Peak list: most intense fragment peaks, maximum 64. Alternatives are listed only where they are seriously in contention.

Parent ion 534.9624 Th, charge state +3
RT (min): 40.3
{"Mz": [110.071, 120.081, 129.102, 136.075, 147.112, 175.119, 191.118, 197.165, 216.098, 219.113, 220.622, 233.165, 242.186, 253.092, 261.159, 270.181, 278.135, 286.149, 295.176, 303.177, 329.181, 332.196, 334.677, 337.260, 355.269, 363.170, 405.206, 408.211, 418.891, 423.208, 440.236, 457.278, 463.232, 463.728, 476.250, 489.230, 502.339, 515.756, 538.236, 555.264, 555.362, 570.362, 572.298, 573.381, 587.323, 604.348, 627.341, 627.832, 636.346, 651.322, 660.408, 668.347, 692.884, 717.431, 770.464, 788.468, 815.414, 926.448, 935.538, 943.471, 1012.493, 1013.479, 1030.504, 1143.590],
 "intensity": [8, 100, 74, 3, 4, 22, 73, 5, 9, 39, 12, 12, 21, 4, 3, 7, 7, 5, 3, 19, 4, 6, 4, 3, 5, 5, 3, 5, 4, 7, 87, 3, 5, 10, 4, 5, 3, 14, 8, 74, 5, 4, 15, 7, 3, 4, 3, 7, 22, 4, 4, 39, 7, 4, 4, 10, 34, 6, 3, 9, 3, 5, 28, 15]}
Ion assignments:
* 175.119 = y1 +R
* 303.177 = y2 +Q
* 440.236 = y3 +H
* 220.622 = y3^2
* 555.264 = y4 +D
* 278.135 = y4^2
* 668.347 = y5 +I
* 334.677 = y5^2
* 815.414 = y6 +F
* 408.211 = y6^2
* 943.471 = y7 +Q
* 1030.504 = y8 +S
* 515.756 = y8^2
* 1143.590 = y9 +L
* 572.298 = y9^2
* 636.346 = y10^2 +K
* 692.884 = y11^2 +L
* 219.113 = b2 +AF
* 332.196 = b3 +L
* 573.381 = b5 +KL
* 660.408 = b6 +S
* 788.468 = b7 +Q
* 935.538 = b8 +F
* 286.149 = y2-NH3
* 423.208 = y3-NH3
* 538.236 = y4-NH3
* 651.322 = y5-NH3
* 926.448 = y7-NH3
* 463.232 = y7-H2O^2
* 463.728 = y7-NH3^2
* 1012.493 = y8-H2O
* 1013.479 = y8-NH3
* 627.341 = y10-H2O^2
* 627.832 = y10-NH3^2
* 555.362 = b5-H2O
* 191.118 = a2
* 216.098 = int(SQ)
* 233.165 = int(FL-CO)
* 242.186 = int(LK)
* 253.092 = int(DH)
* 261.159 = int(FL)
* 329.181 = int(LSQ)
* 355.269 = int(LKL)
* 457.278 = int(KLSQ)
* 476.250 = int(LSQF)
* 502.339 = int(FLKL)
* 110.071 = immonium H
* 120.081 = immonium F
Peptide call: AFLKLSQFIDHQR [99%]
Modifications: none | Error: -1.5 ppm | Cleavages seen: 11 of 12 | Measured neutral mass: 1601.865 Da

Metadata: Sample details: run type: standard. Fragmentation | HCD. No biological sample was used; the peptides were synthesised.